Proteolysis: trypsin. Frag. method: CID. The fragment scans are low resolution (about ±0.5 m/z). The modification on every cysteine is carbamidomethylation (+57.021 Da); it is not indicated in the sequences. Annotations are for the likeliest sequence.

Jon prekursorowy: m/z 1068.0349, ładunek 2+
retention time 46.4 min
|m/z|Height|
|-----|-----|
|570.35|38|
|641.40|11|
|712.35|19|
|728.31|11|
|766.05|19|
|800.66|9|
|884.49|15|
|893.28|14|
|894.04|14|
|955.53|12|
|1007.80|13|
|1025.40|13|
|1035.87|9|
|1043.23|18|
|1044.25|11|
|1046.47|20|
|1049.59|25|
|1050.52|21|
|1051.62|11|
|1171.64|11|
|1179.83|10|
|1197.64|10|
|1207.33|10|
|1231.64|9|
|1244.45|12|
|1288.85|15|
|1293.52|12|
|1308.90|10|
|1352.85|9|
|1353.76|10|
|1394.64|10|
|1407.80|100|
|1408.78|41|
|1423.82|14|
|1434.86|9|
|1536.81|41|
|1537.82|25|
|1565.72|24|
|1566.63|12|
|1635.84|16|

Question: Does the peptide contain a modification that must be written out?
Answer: Negative.

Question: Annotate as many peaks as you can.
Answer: y5 at 570.35, y6 at 641.40, y7 at 712.35, y9 at 884.49, y10 at 955.53, y12 at 1197.64, y14 at 1407.80, y15 at 1536.81, y16 at 1635.84, b7 at 728.31, b14 at 1423.82, b16 at 1565.72, b10-NH3 at 1049.59, y14 isotope at 1408.78, y15 isotope at 1537.82, b16 isotope at 1566.63

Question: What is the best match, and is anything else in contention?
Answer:
#1 GQGAWVEPLQNAGDAAPAQVR | near certain, 99%